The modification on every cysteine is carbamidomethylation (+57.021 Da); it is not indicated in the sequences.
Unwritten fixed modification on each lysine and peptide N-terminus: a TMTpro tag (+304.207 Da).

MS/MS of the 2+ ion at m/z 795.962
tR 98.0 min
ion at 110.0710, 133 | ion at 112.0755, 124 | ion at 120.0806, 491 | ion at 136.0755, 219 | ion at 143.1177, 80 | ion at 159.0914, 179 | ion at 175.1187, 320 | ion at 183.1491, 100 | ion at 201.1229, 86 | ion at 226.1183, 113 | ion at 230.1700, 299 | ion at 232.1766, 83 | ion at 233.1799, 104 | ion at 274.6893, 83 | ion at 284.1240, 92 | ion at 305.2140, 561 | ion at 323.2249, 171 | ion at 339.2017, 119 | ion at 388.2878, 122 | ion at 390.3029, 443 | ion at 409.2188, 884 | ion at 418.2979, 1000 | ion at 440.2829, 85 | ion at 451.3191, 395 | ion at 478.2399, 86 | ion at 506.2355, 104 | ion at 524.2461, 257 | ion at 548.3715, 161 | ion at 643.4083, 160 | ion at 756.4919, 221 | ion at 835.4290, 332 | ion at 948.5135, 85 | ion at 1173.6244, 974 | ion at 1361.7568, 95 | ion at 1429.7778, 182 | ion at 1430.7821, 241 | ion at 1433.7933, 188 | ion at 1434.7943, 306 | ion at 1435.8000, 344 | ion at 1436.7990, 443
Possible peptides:
1) LPQLPITN[Deamidated]FSR (prob. 0.98)
PTMs: deamidation on N8 | Chemical formula: C67[13C]7H120N16[15N]2O20 | Bond coverage: 6 of 10 | Precursor neutral mass: 1589.909 Da | Stretches of unproven order: P2-Q3, P5-T7, F9-S10
Interpreted peaks: y1+ 175.1187 | y3+ 409.2188 | y4+ 524.2461 | y7+ 835.4290 | y8+ 948.5135 | y10+ 1173.6244 | b1+ 418.2979 | b3+ 643.4083 | b4+ 756.4919 | y4-H2O+ 506.2355 | a1+ 390.3029 | int. PQ 226.1183 | int. PQL 339.2017 | immonium F 120.0806 | whole tag 305.2140

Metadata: Taxon: Homo sapiens. enzyme=trypsin. Measured on Orbitrap Exploris 480 (HCD).